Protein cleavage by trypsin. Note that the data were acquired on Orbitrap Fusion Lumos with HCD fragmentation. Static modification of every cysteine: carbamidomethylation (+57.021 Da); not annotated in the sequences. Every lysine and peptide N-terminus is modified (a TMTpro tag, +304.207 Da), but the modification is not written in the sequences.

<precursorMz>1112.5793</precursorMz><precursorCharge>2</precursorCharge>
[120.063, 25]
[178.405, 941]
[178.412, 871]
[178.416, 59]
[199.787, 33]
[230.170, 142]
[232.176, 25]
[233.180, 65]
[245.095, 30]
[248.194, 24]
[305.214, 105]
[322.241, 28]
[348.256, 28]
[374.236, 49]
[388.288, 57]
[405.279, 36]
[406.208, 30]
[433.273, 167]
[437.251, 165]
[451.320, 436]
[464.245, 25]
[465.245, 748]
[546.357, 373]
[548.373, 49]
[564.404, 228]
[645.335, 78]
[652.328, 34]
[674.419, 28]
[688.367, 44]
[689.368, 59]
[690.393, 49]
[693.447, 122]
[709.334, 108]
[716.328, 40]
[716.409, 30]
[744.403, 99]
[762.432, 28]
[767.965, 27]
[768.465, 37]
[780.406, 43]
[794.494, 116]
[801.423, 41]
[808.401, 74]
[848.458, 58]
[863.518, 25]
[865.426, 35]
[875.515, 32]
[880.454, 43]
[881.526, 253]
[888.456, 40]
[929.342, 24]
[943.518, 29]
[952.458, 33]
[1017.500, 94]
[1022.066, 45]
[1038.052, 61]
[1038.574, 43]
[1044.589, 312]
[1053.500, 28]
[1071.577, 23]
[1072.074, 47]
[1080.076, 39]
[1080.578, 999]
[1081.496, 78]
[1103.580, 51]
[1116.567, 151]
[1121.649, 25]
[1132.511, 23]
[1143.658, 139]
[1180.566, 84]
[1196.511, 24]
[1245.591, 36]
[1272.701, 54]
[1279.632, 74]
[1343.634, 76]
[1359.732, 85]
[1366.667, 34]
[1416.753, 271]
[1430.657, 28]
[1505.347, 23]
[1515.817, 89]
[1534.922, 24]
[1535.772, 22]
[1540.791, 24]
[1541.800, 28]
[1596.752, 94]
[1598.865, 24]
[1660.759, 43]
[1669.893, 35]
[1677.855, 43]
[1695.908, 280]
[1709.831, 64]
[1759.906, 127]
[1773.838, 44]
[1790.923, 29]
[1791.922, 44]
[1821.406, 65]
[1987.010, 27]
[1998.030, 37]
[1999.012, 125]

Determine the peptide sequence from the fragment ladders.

Precursor m/z 1112.5793 at 2+ works out to 2223.144 Da neutral mass.

From a start of water plus a proton (19.018), the y ions read from the C-terminal end:
y1 451.320: +432.302 = K(+304.21)
y2 564.404: +113.084 = L/I
y3 693.447: +129.043 = E
y4 794.494: +101.047 = T
y5 881.526: +87.032 = S
y6 1044.589: +163.063 = Y
y7 1143.658: +99.069 = V
y8 1272.701: +129.043 = E
y9 1359.732: +87.031 = S
y10 1416.753: +57.021 = G
y11 1515.817: +99.064 = V
y13 1759.906: +244.089 = a gap that may be D + E, or M(+15.99) + P (this step gives no order)
Step from the last y ion to MH+: 464.25 = C(+57.02) with the terminal +304.21

In the b series, reading runs from the N-terminus and begins at a proton (1.007):
b1 465.245: +464.238 = C(+57.02) with the terminal +304.21
b3 709.334: +244.089 = a gap that may be D + E, or M(+15.99) + P (this step gives no order)
b4 808.401: +99.067 = V
b5 865.426: +57.025 = G
b6 952.458: +87.032 = S
b7 1081.496: +129.038 = E
b8 1180.566: +99.070 = V
b9 1343.634: +163.068 = Y
b10 1430.657: +87.023 = S
b12 1660.759: +230.102 = a gap that may be E + T, or M + V (this step gives no order)
b13 1773.838: +113.079 = L/I
MH+ - H2O - last b ion: 432.30 = K(+304.21)

These steps get as far as C<244.089>VGSEVYSTELK, leaving the gaps open. Leu and Ile weigh the same, so both are written L.

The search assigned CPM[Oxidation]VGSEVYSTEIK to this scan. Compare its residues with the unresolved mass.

244.089 Da is PM[Oxidation], whose residues add up to 244.088.
Total: 2223.141 Da calculated, 2223.144 Da from the precursor.

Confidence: 0.98
Peak labels: 305.214 is intact tag | 437.251 is a1 | 451.320 is y1 | 465.245 is b1 | 564.404 is y2 | 645.335 is b3-CH4SO | 693.447 is y3 | 709.334 is b3 | 744.403 is b4-CH4SO | 780.406 is a4 | 794.494 is y4 | 801.423 is b5-CH4SO | 808.401 is b4 | 848.458 is y13-CH4SO(2+) | 863.518 is y5-H2O | 865.426 is b5 | 880.454 is y13(2+) | 881.526 is y5 | 888.456 is b6-CH4SO | 952.458 is b6 | 1017.500 is b7-CH4SO | 1044.589 is y6 | 1053.500 is a7 | 1080.578 is prec-CH4SO(2+) | 1081.496 is b7 | 1103.580 is prec-H2O(2+) | 1116.567 is b8-CH4SO | 1143.658 is y7 | 1180.566 is b8 | 1272.701 is y8 | 1279.632 is b9-CH4SO | 1343.634 is b9 | 1359.732 is y9 | 1366.667 is b10-CH4SO | 1416.753 is y10 | 1430.657 is b10 | 1515.817 is y11 | 1596.752 is b12-CH4SO | 1598.865 is y12-CH4SO | 1660.759 is b12 | 1695.908 is y13-CH4SO | 1709.831 is b13-CH4SO | 1759.906 is y13 | 1773.838 is b13